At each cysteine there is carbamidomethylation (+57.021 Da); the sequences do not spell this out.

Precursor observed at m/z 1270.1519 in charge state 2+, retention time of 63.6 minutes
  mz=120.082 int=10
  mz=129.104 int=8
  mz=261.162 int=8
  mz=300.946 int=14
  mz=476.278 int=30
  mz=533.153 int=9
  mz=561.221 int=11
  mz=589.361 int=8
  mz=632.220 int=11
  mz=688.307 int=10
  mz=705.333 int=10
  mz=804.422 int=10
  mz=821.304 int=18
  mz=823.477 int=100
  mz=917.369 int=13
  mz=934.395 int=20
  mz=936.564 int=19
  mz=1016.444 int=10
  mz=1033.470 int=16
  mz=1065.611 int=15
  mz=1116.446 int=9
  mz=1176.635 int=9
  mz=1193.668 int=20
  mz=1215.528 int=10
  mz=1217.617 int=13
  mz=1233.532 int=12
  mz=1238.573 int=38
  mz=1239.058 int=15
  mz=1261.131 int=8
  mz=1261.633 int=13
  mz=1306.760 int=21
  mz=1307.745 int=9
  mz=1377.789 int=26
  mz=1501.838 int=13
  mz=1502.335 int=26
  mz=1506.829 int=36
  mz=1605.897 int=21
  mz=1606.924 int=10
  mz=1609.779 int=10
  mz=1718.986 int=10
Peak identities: y1-H2O (129.104); y4 (476.278); b5 (561.221); y5 (589.361); b7 (821.304); y7 (823.477); b8-NH3 (917.369); b8 (934.395); y8 (936.564); b9-NH3 (1016.444); b9 (1033.470); y9 (1065.611); y10-NH3 (1176.635); y10 (1193.668); b11-H2O (1215.528); b11 (1233.532); precursor-H2O²⁺ (1261.131); precursor-NH3²⁺ (1261.633); y11 (1306.760); y12 (1377.789); y13 (1506.829); y14 (1605.897); y15 (1718.986)
Proposed sequence: NSTEEMELVEALQEIPHITVEK (very high)
Modifications: none | Molecular formula: C109H179N27O40S | Calculated mass: 2538.2523 Da | Mass error: +14.5 ppm | Share of listed intensity explained: 67% | Taxon: Carnobacterium maltaromaticum

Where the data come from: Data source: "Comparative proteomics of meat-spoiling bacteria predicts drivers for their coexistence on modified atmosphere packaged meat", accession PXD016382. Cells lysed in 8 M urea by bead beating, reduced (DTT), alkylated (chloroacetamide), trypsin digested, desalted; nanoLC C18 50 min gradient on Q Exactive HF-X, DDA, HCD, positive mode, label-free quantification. Recorded for this sample: material: bacterial cells; medium: meat simulation medium; time: exponential growth phase. The digest was prepared with trypsin. Which instrument and fragmentation? Q Exactive HF-X and HCD.